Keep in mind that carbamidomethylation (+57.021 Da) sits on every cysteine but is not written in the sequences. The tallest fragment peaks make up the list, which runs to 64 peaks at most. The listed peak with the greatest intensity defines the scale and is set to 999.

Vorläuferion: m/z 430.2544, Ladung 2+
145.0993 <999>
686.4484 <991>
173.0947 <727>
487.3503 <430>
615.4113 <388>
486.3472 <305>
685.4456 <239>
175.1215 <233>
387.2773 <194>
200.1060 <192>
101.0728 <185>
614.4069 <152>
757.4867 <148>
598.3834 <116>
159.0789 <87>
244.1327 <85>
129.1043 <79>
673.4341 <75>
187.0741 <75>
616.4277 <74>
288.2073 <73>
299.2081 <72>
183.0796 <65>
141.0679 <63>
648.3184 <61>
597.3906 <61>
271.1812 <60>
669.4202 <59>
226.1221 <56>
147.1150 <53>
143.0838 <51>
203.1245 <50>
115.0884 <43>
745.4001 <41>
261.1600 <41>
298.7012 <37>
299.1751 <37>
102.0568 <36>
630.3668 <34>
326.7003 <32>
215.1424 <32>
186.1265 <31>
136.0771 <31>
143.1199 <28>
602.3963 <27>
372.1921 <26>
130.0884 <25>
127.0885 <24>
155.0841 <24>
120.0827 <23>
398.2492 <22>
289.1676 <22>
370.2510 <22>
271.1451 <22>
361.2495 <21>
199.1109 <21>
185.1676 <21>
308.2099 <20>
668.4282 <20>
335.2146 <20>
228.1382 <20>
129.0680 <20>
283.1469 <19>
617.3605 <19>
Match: GEALQTLK
Confidence: 90%
Formula: C37H66N10O13
Error: +15.3 ppm
Share of listed intensity explained: 9%
Cleavages seen: 4 of 7
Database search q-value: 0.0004
Protein's organism: Brochothrix thermosphacta
Measured neutral mass: 858.494 Da
Residues whose order the peaks leave open: G1-E2, L4-Q5, T6-L7
Interpreted peaks:
m/z 147.1150: y1
m/z 361.2495: y3
m/z 602.3963: y5
m/z 673.4341: y6
m/z 187.0741: b2
m/z 129.1043: y1-H2O
m/z 130.0884: y1-NH3
m/z 159.0789: a2
m/z 101.0728: imm Q
m/z 102.0568: imm E
Likely also present: TAAQVVIR/2 at m/z 429.27, with b2 173.0947, y1 175.1215, b3 244.1327, y2 288.2073, b4 372.1921, y3 387.2773, y4 486.3472, y5 614.4069, y6 685.4456

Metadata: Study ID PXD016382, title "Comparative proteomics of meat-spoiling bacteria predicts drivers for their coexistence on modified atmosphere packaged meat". Protease: trypsin. These are HCD spectra acquired on Q Exactive HF-X.